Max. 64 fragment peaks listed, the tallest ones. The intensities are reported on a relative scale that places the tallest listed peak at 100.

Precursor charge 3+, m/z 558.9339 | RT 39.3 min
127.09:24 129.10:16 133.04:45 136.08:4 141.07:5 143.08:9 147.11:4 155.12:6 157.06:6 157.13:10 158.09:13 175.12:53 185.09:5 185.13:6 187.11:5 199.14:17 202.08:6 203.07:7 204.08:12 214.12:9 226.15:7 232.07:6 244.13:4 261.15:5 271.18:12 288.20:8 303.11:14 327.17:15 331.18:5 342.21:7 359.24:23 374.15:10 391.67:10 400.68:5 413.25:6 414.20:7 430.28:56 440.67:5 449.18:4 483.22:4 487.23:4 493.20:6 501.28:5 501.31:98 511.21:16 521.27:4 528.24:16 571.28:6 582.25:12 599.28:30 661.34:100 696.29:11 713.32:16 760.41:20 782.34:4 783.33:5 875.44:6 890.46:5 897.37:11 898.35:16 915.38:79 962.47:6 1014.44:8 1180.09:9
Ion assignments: 175.12 [y1], 288.20 [y2], 359.24 [y3], 430.28 [y4], 501.31 [y5], 661.34 [y6], 331.18 [y6 2+], 760.41 [y7], 875.44 [y8], 962.47 [y9], 155.12 [b1], 327.17 [b3], 414.20 [b4], 528.24 [b5], 599.28 [b6], 713.32 [b7], 400.68 [b8 2+], 915.38 [b9], 1014.44 [b10], 158.09 [y1-NH3], 271.18 [y2-NH3], 342.21 [y3-NH3], 413.25 [y4-NH3], 511.21 [b5-NH3], 582.25 [b6-NH3], 696.29 [b7-NH3], 782.34 [b8-H2O], 783.33 [b8-NH3], 391.67 [b8-H2O 2+], 897.37 [b9-H2O], 898.35 [b9-NH3], 449.18 [b9-H2O 2+], 571.28 [a6], 143.08 [AA internal], 157.13 [AL-CO internal], 185.13 [AL internal], 202.08 [SN internal], 203.07 [DS internal], 204.08 [C(cam)A-CO internal], 214.12 [AAA internal], 232.07 [C(cam)A internal], 303.11 [C(cam)AA internal], 374.15 [C(cam)AAA internal], 133.04 [immonium C(cam)]
Candidate: (+26)-KGDSNANSDVC(cam)AAALR (confidence 85%)
Mods: an acetaldehyde adduct on the N-terminus and carbamidomethylation on C11; Explained intensity: 85%; Bonds covered: 14 of 15; Neutral mass: 1673.780 Da; Order not shown by the fragments: G2-D3

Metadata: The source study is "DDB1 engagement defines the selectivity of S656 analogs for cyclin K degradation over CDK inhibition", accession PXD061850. Sampled organism(s): Homo sapiens. Experimental condition: strain: OCI-AML5; material: cells. The proteins had been digested by trypsin. MS/MS on Q Exactive HF, fragmentation by HCD.